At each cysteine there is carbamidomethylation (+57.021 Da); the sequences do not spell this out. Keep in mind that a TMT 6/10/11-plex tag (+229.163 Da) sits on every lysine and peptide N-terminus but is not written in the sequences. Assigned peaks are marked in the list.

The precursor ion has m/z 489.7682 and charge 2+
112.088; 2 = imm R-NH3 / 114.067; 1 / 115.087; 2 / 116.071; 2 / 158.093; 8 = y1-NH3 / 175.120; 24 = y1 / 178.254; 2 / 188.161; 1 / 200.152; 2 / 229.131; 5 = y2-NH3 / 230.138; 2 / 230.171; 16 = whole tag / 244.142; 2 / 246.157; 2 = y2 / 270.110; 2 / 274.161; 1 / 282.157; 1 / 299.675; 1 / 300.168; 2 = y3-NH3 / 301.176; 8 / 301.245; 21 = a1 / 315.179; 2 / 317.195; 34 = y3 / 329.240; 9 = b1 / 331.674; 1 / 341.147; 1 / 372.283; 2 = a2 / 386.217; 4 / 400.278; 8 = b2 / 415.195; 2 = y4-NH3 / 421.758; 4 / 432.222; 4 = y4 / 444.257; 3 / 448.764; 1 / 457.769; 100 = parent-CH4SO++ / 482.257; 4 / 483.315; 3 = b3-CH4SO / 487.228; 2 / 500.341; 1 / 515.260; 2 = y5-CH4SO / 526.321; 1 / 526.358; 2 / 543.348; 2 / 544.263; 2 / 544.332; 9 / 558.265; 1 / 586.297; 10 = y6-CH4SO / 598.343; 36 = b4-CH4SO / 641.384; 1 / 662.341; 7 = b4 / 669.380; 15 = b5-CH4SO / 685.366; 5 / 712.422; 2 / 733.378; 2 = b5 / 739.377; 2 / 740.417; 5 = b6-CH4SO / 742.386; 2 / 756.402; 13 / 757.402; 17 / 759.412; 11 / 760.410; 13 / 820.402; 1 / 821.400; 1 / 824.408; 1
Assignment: VAM[Oxidation]DAAR, probability 99%
Formula: C37[13C]4H72N11[15N]O13S
Mass error: +5.2 ppm
Share of listed intensity explained: 70%
Backbone bonds with an ion: 6 of 6
Cleavage: one end was not made by the enzyme
Order not fixed by the main ion series: none

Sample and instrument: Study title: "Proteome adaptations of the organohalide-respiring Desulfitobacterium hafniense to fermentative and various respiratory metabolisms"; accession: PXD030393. Sample organism: Desulfitobacterium hafniense DCB-2. The digesting enzyme was trypsin. The instrument was Orbitrap Fusion Lumos, and the fragmentation method was HCD.